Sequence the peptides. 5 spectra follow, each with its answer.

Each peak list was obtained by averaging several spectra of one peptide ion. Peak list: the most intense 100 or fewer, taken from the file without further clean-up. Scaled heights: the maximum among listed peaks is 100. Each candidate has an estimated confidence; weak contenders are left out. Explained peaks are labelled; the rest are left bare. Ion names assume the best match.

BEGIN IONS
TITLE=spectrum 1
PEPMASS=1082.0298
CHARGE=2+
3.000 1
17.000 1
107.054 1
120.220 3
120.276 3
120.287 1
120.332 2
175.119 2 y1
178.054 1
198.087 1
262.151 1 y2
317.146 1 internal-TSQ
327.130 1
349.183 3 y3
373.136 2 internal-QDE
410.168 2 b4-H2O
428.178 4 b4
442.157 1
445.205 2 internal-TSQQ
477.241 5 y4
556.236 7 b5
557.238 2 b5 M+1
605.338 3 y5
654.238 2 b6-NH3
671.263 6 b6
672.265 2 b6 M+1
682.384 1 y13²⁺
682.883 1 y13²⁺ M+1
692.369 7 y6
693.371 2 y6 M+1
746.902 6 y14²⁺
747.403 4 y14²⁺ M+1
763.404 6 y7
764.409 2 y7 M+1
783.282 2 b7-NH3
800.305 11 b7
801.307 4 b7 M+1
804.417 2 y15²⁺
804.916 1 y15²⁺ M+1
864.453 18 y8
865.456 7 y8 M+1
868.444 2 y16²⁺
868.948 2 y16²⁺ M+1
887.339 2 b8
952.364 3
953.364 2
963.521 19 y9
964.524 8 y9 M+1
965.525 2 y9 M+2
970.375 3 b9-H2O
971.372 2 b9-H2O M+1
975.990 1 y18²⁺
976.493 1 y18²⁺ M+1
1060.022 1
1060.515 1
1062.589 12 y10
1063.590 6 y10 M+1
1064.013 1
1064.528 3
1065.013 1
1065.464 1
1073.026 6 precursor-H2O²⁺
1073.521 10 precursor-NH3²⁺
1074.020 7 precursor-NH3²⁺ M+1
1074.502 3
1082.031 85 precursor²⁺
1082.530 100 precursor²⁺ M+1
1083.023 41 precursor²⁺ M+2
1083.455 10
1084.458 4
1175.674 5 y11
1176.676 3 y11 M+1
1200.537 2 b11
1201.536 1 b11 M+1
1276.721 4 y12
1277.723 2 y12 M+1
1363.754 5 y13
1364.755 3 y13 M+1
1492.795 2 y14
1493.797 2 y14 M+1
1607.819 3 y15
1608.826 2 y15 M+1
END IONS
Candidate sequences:
- Q[-17.0265]TSQQDESTLVVTASKQSSR | 0.99

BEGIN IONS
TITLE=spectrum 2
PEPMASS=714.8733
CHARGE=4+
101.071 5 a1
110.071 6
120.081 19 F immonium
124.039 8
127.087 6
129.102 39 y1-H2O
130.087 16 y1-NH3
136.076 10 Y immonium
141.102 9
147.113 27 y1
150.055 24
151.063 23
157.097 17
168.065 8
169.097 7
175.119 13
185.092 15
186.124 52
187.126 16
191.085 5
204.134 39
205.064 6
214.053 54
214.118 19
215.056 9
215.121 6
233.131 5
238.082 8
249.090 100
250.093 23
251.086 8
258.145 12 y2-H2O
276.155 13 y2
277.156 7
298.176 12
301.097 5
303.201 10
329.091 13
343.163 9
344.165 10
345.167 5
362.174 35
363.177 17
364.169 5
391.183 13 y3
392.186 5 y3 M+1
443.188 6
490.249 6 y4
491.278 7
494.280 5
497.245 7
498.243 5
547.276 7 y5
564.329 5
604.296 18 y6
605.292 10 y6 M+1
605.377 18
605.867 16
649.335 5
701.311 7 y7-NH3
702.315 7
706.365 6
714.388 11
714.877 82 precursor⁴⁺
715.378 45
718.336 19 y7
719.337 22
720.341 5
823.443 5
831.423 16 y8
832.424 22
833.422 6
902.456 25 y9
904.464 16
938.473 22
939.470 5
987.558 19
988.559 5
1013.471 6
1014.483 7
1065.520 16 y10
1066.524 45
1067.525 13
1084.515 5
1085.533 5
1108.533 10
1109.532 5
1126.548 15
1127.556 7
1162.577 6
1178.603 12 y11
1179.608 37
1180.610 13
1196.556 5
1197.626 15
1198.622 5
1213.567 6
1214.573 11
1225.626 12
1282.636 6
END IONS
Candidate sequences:
- QMQFFGARAN[+0.9840]LAKTLLYAINGGVDEK | 0.90

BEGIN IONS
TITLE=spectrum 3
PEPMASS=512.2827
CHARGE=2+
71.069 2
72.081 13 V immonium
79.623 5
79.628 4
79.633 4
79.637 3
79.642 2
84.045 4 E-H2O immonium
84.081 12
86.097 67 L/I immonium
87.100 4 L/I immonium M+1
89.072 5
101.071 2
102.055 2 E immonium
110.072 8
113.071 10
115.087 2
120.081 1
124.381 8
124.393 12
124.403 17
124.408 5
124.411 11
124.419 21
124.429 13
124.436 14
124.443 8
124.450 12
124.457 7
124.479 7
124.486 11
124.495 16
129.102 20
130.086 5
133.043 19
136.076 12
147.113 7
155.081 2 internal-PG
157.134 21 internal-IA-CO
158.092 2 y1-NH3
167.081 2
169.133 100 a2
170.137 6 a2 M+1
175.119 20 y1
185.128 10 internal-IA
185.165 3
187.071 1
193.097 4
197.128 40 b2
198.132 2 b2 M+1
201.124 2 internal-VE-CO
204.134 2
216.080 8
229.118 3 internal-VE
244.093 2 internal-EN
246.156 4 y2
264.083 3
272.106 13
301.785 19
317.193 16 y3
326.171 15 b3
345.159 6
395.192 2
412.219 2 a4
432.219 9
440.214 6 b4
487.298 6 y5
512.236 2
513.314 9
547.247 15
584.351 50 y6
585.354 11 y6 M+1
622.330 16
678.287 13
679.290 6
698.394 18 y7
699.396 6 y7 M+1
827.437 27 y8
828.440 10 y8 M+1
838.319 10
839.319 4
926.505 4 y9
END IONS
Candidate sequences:
- PVENPGIAAR | 0.99

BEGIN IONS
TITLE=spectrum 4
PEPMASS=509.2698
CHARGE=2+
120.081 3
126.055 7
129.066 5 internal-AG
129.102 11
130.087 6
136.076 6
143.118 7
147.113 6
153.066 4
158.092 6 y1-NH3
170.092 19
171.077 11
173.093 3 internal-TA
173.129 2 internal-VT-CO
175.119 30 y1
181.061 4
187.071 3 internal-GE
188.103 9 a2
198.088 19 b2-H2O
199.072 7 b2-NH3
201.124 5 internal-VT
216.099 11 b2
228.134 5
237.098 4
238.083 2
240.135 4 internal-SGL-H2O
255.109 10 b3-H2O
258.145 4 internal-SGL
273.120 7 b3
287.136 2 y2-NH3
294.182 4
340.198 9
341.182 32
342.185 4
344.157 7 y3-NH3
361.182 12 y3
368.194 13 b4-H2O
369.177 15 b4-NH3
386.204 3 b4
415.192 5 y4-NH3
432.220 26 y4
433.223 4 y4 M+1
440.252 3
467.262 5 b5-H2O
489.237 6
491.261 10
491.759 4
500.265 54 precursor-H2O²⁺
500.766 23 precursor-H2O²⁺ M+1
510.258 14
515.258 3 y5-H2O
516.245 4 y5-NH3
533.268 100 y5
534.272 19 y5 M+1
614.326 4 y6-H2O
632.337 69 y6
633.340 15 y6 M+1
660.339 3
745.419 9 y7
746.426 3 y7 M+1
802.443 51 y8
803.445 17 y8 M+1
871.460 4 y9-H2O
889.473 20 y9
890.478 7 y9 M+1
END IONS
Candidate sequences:
- QSGLVTAGER | 0.99

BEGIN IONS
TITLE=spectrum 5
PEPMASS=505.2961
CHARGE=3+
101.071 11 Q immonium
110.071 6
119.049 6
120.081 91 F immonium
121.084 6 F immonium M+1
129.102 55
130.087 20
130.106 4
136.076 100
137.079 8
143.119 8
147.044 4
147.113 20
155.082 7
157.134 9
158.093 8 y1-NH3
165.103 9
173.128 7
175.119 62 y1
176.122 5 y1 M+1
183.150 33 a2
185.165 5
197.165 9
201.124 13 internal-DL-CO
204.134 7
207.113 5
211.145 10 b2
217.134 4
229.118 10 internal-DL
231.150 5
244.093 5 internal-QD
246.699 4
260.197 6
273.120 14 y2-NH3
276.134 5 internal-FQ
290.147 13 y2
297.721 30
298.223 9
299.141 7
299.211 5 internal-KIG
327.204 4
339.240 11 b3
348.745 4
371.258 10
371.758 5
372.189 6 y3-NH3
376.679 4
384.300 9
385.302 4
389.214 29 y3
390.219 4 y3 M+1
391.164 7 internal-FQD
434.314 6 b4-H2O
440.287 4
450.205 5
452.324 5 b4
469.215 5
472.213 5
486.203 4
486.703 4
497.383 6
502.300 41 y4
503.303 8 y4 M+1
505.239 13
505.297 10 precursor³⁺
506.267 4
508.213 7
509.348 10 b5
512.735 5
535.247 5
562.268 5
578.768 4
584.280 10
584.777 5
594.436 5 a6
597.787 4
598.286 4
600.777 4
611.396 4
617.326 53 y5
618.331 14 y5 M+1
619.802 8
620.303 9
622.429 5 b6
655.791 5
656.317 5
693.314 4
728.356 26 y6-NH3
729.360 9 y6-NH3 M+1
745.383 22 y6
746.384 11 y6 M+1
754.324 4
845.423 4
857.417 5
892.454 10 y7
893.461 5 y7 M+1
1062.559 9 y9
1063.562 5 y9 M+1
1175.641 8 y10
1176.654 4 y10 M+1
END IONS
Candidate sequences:
- PLKIGIFQDLVDR | 0.99

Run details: Sample source (organism): Escherichia coli. Fragmentation: HCD.